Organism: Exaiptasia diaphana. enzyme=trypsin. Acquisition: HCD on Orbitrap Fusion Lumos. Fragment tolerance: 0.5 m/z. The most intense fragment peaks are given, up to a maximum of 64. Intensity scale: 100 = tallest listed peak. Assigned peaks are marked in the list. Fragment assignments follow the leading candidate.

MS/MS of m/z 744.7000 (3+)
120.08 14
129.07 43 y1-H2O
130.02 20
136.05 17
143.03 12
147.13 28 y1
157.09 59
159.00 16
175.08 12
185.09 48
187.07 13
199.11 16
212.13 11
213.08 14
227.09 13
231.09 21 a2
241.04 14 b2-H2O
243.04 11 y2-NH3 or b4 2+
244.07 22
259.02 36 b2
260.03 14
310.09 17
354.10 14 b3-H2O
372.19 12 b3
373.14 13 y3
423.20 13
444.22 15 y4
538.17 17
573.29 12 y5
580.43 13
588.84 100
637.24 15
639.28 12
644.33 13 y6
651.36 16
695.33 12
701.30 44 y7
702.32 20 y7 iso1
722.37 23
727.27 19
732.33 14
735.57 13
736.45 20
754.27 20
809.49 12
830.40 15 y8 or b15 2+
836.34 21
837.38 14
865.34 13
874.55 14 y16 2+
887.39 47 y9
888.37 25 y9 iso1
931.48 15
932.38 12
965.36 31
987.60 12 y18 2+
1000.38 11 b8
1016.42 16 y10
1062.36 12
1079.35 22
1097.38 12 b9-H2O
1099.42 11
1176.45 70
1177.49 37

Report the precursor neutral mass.
In daltons, 2231.078, from (m/z − 1.00728) × 3.

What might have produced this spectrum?
EEIIEKEEDTEGEGAEALIK (prob. 0.99)

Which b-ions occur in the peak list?
b2, b3 and b8.

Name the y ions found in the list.
y1, y3, y4, y5, y6, y7, y9, y10, y16 and y18.

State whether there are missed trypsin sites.
1, C-terminal to K6.